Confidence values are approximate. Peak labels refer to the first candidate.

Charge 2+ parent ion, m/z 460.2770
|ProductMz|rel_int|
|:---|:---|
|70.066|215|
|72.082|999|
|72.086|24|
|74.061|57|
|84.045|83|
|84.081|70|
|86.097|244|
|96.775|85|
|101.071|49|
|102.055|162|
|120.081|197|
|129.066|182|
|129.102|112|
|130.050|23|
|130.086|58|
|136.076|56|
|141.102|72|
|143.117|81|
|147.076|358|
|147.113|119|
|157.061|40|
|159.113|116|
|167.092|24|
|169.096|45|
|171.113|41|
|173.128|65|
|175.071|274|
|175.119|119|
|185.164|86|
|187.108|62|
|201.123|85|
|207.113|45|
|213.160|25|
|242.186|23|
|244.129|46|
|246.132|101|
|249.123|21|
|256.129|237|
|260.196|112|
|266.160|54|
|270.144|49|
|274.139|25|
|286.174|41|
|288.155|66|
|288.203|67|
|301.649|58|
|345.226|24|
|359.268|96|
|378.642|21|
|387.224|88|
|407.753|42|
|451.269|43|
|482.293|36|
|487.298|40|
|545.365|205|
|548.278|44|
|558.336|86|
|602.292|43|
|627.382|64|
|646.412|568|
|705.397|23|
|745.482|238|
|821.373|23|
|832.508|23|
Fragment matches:
- 72.082: immonium V
- 646.412: y6
- 147.076: a2
- 175.071: b2
- 86.097: immonium L/I
- 745.482: y7
- 256.129: b3-18
- 545.365: y5
- 147.113: y1
- 159.113: internal-SV-28
- 129.102: y1-18
- 260.196: y2
- 359.268: y3
- 387.224: internal-VTSV
- 185.164: internal-VL-28
- 201.123: internal-VT
- 84.081: immonium K-17
- 288.155: internal-SVT
- 173.128: internal-VT-28
- 187.108: internal-SV
- 130.086: y1-17
- 74.061: immonium T
- 270.144: internal-SVT-18
- 169.096: internal-SV-18
- 451.269: parent-18^2+
- 407.753: y8-18^2+
- 286.174: internal-SVV
- 157.061: b2-18
- 274.139: b3
- 213.160: internal-VL
- 242.186: y2-18
- 832.508: y8
Putative peptide: SSVTSVVLK
Conf.: almost certain
PTMs: none | Theoretical neutral mass: 918.5386 Da | Explained intensity: 68% | Measured neutral mass: 918.539 Da | Residues whose order the peaks leave open: S5-V6

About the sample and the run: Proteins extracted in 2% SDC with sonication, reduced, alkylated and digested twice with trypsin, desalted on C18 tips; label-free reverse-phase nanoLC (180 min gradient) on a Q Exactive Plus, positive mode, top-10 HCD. Experimental condition: organism: Synechococcus; treatment: cyanophage infection. Proteins were proteolysed with trypsin. Which fragmentation method? HCD.